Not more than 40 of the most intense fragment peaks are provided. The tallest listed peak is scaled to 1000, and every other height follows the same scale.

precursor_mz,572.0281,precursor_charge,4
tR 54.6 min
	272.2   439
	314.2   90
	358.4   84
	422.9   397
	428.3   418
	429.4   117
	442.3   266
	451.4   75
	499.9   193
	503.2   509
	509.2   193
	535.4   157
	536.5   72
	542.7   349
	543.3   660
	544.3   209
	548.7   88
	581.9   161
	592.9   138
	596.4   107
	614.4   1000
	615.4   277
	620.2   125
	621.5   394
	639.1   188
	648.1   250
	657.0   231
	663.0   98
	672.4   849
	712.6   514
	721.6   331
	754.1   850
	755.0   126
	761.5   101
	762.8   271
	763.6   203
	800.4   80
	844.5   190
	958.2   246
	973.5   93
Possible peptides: {"[+304.2054]-HLC[+57.0215]EPGADGAE[-18.0106]TFADGVPR": 0.70, "[+304.2054]-HLC[+57.0215]EPGADGAET[-18.0106]FADGVPR": 0.15}
Neutral mass: 2284.083 Da
What each peak is under the best match: 272.2 -> y2 +PR | 428.3 -> y4 +GV | 543.3 -> y5 +D | 614.4 -> y6 +A | 761.5 -> y7 +F | 973.5 -> y9 +E[-18.0106]T | 721.6 -> y15++ | 442.3 -> b1 +[+304.2054]-H | 358.4 -> b3++ +LC[+57.0215] | 844.5 -> b4 +E | 422.9 -> b4++ | 499.9 -> b6++ +PG | 535.4 -> b7++ +A | 592.9 -> b8++ +D | 621.5 -> b9++ +G | 657.0 -> b10++ +A | 712.6 -> b11++ +E[-18.0106] | 762.8 -> b12++ +T | 958.2 -> b16++ | 596.4 -> y6-H2O | 648.1 -> b10-H2O++ | 754.1 -> b12-H2O++ | 429.4 -> y4 isotope | 544.3 -> y5 isotope | 615.4 -> y6 isotope

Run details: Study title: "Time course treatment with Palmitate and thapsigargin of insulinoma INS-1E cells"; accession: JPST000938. Sample species: Rattus rattus. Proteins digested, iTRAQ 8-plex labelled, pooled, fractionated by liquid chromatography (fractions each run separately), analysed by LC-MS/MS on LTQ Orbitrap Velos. Digestion: trypsin. Which instrument and fragmentation? LTQ Orbitrap Velos and CID. Fragments were measured at unit resolution, so match them within 0.5 m/z.